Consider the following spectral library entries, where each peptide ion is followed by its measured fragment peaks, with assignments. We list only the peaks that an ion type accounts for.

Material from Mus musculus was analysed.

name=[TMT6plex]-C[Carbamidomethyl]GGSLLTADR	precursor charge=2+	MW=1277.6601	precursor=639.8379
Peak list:
112.087,111 [immonium R-NH3]
133.044,118 [immonium C(cam)]
158.093,152 [y(1)-NH3]
175.120,909 [y(1)]
230.171,1000 [whole tag]
273.120,133 [y(2)-NH3]
344.158,76 [y(3)-NH3]
361.184,62 [y(3)]
362.207,167 [a(1)]
390.202,154 [b(1)]
462.232,69 [y(4)]
504.246,92 [b(3)]
563.283,106 [a(4)]
573.267,62 [b(4)-H2O]
591.278,491 [b(4)]
676.367,203 [a(5)]
704.362,580 [b(5)]
817.450,239 [b(6)]
889.477,180 [y(9)]
918.495,89 [b(7)]
1104.558,112 [b(9)]
Est. probability: 0.99

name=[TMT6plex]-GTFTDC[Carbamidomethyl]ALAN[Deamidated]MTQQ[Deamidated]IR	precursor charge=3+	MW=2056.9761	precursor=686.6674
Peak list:
120.081,267 [immonium F]
133.044,210 [immonium C(cam)]
157.134,99 [int AL-CO]
158.093,100 [y(1)-NH3]
175.120,395 [y(1)]
185.129,77 [int AL]
199.072,55 [int TD-H2O]
217.083,56 [int TD]
219.081,45 [int N[Deamidated]M-CO]
230.114,110 [int TQ]
230.171,199 [whole tag]
247.076,50 [int N[Deamidated]M]
258.109,77 [int QQ[Deamidated]]
271.177,74 [y(2)-NH3]
287.193,57 [b(1)]
288.204,344 [y(2)]
300.156,77 [int LAN[Deamidated]]
359.157,96 [int TQQ[Deamidated]]
388.241,294 [b(2)]
417.247,74 [y(3)]
507.314,126 [a(3)]
528.278,49 [y(4)-NH3]
535.309,659 [b(3)]
545.306,135 [y(4)]
608.363,71 [a(4)]
618.346,119 [b(4)-H2O]
636.358,397 [b(4)]
646.354,289 [y(5)]
733.372,91 [b(5)-H2O]
751.385,1000 [b(5)]
759.389,278 [y(6)-H2O]
777.395,521 [y(6)]
883.421,280 [a(6)]
892.422,540 [y(7)]
911.416,495 [b(6)]
945.449,47 [y(8)-H2O]
954.459,243 [a(7)]
963.460,644 [y(8)]
982.454,506 [b(7)]
1076.545,180 [y(9)]
1147.582,63 [y(10)]
Est. probability: 0.95

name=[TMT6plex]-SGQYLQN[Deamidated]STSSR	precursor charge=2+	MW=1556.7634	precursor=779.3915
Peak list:
112.087,103 [immonium R-NH3]
136.076,242 [immonium Y]
158.093,268 [y(1)-NH3]
171.077,110 [int ST-H2O]
175.120,467 [y(1)]
186.088,111 [int GQ]
189.087,72 [int ST]
230.171,926 [whole tag]
242.150,60 [int LQ]
244.093,117 [int QN[Deamidated]]
245.125,173 [y(2)-NH3]
262.152,107 [y(2)]
289.208,183 [a(1)]
292.130,57 [int QY]
317.203,217 [b(1)]
332.157,145 [y(3)-NH3]
349.151,83 [int GQY]
349.184,109 [y(3)]
357.178,57 [int LQN[Deamidated]]
374.224,215 [b(2)]
450.231,78 [y(4)]
474.288,370 [a(3)]
502.283,796 [b(3)]
519.253,153 [y(5)-H2O]
520.235,69 [y(5)-NH3]
537.264,1000 [y(5)]
637.352,420 [a(4)]
652.292,110 [y(6)]
665.347,803 [b(4)]
893.435,114 [y(8)]
906.488,102 [b(6)]
1021.518,263 [b(7)]
1056.495,103 [y(9)]
1108.550,67 [b(8)]
1241.579,114 [y(11)]
Est. probability: 0.99

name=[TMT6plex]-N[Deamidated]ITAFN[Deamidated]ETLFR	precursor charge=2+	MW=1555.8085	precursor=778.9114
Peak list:
120.081,683 [immonium F]
158.093,171 [y(1)-NH3]
175.120,634 [y(1)]
197.129,94 [int IT-H2O]
215.140,99 [int IT]
230.171,938 [whole tag]
245.077,116 [int N[Deamidated]E]
263.103,153 [int FN[Deamidated]]
305.161,281 [y(2)-NH3]
322.188,121 [y(2)]
328.114,103 [int N[Deamidated]ET-H2O]
345.198,1000 [b(1)]
346.125,78 [int N[Deamidated]ET]
430.287,232 [a(2)]
435.272,104 [y(3)]
458.282,438 [b(2)]
536.320,301 [y(4)]
559.330,364 [b(3)]
612.356,79 [b(4)-H2O]
630.368,491 [b(4)]
647.353,107 [y(5)-H2O]
665.363,622 [y(5)]
892.464,595 [b(6)]
993.518,104 [a(7)]
998.495,122 [y(8)]
1021.507,275 [b(7)]
1099.543,174 [y(9)]
1104.544,129 [b(8)-H2O]
1122.553,119 [b(8)]
1212.629,318 [y(10)]
Est. probability: 0.99